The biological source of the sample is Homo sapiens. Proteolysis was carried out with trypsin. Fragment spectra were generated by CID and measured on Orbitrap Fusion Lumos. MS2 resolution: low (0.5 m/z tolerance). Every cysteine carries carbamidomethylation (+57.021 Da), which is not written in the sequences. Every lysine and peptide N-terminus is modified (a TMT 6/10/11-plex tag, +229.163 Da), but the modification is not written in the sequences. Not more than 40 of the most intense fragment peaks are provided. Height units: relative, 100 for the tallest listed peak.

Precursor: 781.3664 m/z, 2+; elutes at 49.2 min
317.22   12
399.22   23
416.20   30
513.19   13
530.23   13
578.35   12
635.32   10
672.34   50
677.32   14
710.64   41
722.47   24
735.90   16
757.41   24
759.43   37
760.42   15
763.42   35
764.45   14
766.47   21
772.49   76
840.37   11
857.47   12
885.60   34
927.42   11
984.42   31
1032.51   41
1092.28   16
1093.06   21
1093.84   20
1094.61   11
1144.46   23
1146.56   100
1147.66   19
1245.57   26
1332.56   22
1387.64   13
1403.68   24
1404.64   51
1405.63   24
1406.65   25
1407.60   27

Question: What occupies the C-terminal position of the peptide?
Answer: That is arginine (R).

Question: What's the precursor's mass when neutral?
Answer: 1560.718 Da = 2 × (m/z − 1.00728).

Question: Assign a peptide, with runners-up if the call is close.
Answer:
- STCGSYFNPGSR (99%)

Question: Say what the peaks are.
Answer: {"y4+": 416.20, "y5+": 530.23, "y6+": 677.32, "y7+": 840.37, "y8+": 927.42, "y9+": 984.42, "y10+": 1144.46, "y11+": 1245.57, "b1+": 317.22, "b3+": 578.35, "b4+": 635.32, "b5+": 722.47, "b6+": 885.60, "b7+": 1032.51, "b8+": 1146.56, "b11+": 1387.64, "y4-NH3+": 399.22, "y5-NH3+": 513.19, "a6+": 857.47, "p-H2O++": 772.49, "b8+ isotope": 1147.66}

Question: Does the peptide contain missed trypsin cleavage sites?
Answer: Missed sites: 0.

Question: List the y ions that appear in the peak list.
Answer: y4, y5, y6, y7, y8, y9, y10 and y11.

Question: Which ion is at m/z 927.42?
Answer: The peak at m/z 927.42 is y8+: the last 8 residues (SYFNPGSR), charge 1+.